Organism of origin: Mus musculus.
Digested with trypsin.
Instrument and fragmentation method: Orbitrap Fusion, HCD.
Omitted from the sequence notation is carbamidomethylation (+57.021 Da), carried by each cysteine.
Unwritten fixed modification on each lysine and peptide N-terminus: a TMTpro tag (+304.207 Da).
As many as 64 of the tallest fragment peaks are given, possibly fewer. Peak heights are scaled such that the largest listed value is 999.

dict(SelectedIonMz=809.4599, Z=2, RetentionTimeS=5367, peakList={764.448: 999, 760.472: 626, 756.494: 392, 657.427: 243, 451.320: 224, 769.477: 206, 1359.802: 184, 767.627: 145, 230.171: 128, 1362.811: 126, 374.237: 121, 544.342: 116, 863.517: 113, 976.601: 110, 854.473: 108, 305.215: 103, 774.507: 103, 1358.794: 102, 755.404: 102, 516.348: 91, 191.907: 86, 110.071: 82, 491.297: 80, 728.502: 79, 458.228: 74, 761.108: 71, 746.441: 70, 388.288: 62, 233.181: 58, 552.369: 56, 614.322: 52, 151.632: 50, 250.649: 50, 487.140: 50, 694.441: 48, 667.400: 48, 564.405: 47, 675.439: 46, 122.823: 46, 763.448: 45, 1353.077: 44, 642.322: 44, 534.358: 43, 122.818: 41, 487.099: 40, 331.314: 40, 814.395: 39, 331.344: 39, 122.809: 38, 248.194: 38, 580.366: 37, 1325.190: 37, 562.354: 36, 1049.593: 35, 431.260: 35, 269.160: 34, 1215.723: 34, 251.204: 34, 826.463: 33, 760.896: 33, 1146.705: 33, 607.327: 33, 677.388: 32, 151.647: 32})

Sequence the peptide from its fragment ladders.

Neutral mass 1616.905 Da (precursor m/z 809.4599, 2+).

In the y series, reading runs from the C-terminus and begins at water plus a proton (19.018):
y1 451.320: +432.302 = K(+304.21)
y2 580.366: +129.046 = E
y3 667.400: +87.034 = S
y4 764.448: +97.048 = P
y5 863.517: +99.069 = V
y6 976.601: +113.084 = L/I
y8 1146.705: +170.104 = possibly A + V, or G + L/I (order not shown)
Gap between the last y ion and the whole peptide (MH+): 471.21 = S(+79.97) with the terminal +304.21

In the b series, reading runs from the N-terminus and begins at a proton (1.007):
b 642.322: +641.315 = an unresolved gap
b 755.404: +113.082 = L/I
b 854.473: +99.069 = V

Partial sequence: S(+79.97)[170.104]LVPSEK. Each L may be isoleucine.

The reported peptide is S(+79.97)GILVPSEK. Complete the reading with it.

170.104 Da is GI, whose residues add up to 170.106.
Whole peptide: calculated 1616.904 Da, measured 1616.905.

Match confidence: near certain
Marked peaks: 451.320 [y_1] | 580.366 [y_2] | 667.400 [y_3] | 764.448 [y_4] | 863.517 [y_5] | 976.601 [y_6] | 1146.705 [y_8] | 642.322 [b_3] | 755.404 [b_4] | 854.473 [b_5] | 562.354 [y_2-H2O] | 746.441 [y_4-H2O] | 431.260 [b_2-H3PO4] | 544.342 [b_3-H3PO4] | 657.427 [b_4-H3PO4] | 756.494 [b_5-H3PO4] | 614.322 [a_3] | 760.472 [parent-H3PO4^2+] | 305.215 [cleaved tag]